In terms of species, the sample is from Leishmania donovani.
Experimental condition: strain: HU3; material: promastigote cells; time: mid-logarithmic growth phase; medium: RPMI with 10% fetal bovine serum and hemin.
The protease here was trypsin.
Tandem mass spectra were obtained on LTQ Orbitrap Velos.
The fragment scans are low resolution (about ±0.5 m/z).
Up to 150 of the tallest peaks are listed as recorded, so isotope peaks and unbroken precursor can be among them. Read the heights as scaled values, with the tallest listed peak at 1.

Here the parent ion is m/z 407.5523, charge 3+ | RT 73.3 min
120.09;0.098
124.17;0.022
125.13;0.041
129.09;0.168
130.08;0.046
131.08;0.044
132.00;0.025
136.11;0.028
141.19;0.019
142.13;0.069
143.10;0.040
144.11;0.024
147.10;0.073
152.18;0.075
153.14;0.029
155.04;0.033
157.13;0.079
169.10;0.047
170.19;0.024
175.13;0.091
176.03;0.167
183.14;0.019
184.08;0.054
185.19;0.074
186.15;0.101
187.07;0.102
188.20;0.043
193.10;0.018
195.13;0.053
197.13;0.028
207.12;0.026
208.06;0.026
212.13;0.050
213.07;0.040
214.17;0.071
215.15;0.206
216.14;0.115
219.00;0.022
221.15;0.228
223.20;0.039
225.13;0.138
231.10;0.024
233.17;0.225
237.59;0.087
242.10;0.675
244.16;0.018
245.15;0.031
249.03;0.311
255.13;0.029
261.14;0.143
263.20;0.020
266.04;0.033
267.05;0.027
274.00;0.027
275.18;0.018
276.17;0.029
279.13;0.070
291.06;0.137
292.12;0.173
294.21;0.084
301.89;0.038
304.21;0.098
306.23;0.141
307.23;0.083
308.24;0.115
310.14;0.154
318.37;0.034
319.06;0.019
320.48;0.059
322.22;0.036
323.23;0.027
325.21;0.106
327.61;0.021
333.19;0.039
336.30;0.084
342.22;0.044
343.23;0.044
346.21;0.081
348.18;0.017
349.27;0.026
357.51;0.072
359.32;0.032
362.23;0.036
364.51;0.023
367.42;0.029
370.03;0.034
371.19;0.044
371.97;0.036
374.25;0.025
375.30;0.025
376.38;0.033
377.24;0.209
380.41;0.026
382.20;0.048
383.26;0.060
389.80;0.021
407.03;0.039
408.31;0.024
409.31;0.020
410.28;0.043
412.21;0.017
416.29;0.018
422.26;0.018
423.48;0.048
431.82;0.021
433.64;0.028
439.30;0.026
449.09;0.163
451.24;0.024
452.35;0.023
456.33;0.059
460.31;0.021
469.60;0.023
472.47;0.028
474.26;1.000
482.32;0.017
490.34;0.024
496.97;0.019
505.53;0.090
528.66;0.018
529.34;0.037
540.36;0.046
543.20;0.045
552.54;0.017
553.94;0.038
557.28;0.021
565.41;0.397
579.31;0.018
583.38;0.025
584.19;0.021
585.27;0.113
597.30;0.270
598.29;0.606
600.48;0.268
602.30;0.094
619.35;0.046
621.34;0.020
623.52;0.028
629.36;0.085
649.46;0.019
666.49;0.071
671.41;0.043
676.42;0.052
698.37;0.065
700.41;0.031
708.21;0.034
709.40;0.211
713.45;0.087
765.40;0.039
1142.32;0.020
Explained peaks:
mz,ion
175.13,y1
306.23,y2
377.24,y3
474.26,y4
237.59,y4(2+)
602.30,y5
765.40,y6
449.09,y7(2+)
505.53,y8(2+)
212.13,b2
325.21,b3
619.35,b5
310.14,b5(2+)
308.24,b3-NH3
136.11,imm Y
Top candidate: NPLMYKPAMR (99%)
PTMs: none
Formula: C54H89N15O13S2
Theoretical neutral mass: 1219.6206 Da
Precursor neutral mass: 1219.635 Da
Residues whose order the peaks leave open: N1-P2